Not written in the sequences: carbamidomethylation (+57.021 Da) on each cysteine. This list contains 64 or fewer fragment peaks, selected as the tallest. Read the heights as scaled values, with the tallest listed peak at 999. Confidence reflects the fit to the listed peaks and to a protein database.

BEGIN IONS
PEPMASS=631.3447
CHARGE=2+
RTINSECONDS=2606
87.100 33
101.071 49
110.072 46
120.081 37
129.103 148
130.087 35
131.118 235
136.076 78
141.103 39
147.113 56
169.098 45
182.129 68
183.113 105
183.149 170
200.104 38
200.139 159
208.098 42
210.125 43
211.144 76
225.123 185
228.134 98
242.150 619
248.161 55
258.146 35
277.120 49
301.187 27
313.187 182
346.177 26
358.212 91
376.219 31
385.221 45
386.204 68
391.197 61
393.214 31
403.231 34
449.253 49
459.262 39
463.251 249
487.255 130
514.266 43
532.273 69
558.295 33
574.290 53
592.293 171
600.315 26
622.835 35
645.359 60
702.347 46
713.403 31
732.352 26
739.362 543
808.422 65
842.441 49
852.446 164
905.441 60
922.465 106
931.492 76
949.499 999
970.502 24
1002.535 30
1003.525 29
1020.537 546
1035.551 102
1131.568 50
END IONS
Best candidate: IQAPIFESQTK
Assignment confidence: 99%
Runners-up: none in contention
Intensity explained: 71%; Observed mass: 1260.675 Da; Residues the ladder does not order: I1-Q2
Assignments:
101.071: immonium Q
120.081: immonium F
129.103: y1-H2O
130.087: y1-NH3
141.103: internal-AP-CO
147.113: y1
169.098: internal-AP
183.149: internal-PI-CO
200.104: internal-QA
211.144: internal-PI
225.123: b2-NH3
242.150: b2
248.161: y2
277.120: internal-FE
313.187: b3
358.212: y3-H2O
376.219: y3
393.214: b4-NH3
463.251: y4
487.255: internal-PIFE
574.290: internal-PIFES
592.293: y5
622.835: precursor-NH3^2+
702.347: internal-PIFESQ
739.362: y6
852.446: y7
931.492: y8-H2O
949.499: y8
1020.537: y9
1131.568: y10-NH3
Probably mixed in: QVLNYLEQQK (2+), giving b2 228.134, y3 403.231, y4 532.273, y5 645.359, y6 808.422, y7 922.465, y8 1035.551

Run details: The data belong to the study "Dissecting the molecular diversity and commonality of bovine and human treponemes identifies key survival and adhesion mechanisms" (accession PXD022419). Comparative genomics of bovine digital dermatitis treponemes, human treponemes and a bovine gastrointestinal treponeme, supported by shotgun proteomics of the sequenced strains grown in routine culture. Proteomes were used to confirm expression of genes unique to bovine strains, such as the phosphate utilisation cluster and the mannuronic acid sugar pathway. Sample details: organism: Treponema phagedenis; material: cell pellet. Enzyme used for proteolysis: trypsin. Measured on Q Exactive.